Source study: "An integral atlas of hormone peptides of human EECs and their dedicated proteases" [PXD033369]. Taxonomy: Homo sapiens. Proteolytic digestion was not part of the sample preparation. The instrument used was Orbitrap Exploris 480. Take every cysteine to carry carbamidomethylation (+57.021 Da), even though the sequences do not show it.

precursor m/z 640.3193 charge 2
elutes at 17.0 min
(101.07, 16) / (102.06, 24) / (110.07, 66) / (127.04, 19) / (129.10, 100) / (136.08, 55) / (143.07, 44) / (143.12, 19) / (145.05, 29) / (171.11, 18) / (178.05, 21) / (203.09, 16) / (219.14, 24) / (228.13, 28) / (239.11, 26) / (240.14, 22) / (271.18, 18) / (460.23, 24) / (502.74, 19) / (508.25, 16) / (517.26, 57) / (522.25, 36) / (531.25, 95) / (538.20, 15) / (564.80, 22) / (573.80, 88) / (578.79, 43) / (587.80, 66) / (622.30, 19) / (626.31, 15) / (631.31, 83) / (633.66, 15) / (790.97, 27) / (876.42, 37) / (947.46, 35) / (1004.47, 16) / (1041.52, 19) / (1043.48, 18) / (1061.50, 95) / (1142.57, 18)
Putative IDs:
#1 HTKTTSGYAGGLS (confidence 99%)
Theoretical neutral mass: 1278.6204 Da
Precursor error: +2.8 ppm
Intensity explained: 57%
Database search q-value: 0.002
Protein: Keratin, type II cytoskeletal 8 (KRT8, P05787)
Residues: 412-424
Measured neutral mass: 1278.624 Da
Residues whose order the peaks leave open: K3-Y8
Peak identities: {"Imm-H": 110.07, "Imm-Y": 136.08, "int(GL-28)": 143.12, "int(GL)": 171.11, "y2": 219.14, "int(GGL)": 228.13, "b2": 239.11, "b10^2": 502.74, "b11-18^2": 522.25, "b11^2": 531.25, "b12-18^2": 578.79, "b12^2": 587.80, "p-18^2": 631.31, "b8": 876.42, "b9": 947.46, "b10": 1004.47, "y11": 1041.52, "b11-18": 1043.48, "b11": 1061.50, "y12": 1142.57}